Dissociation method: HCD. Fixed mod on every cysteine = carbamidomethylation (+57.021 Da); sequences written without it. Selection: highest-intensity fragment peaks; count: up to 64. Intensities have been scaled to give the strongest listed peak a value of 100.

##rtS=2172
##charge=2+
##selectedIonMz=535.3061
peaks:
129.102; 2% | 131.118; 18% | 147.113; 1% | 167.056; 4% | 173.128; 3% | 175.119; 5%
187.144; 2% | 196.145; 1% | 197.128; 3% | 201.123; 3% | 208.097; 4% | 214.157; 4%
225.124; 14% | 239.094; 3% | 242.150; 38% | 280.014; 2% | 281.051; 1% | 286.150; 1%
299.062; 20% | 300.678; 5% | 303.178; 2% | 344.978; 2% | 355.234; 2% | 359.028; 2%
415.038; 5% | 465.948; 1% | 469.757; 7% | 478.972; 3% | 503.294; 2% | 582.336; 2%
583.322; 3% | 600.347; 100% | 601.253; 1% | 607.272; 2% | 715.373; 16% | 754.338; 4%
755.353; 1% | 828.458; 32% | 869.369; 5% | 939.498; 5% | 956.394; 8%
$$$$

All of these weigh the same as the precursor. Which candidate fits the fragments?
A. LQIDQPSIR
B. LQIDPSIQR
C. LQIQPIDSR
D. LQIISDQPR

B. Looking at matched b and y ions, we get 7 for A, 9 for B, 5 for C and 5 for D.

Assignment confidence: firm, 99%
Fragment annotation: int. SI-CO (173.128); y1 (175.119); int. SI (201.123); a2 (214.157); b2-NH3 (225.124); b2 (242.150); y2-NH3 (286.150); y5^2 (300.678); y2 (303.178); b3 (355.234); y8-H2O^2 (469.757); y4 (503.294); y5-H2O (582.336); y5-NH3 (583.322); y5 (600.347); y6 (715.373); y7 (828.458); y8-NH3 (939.498)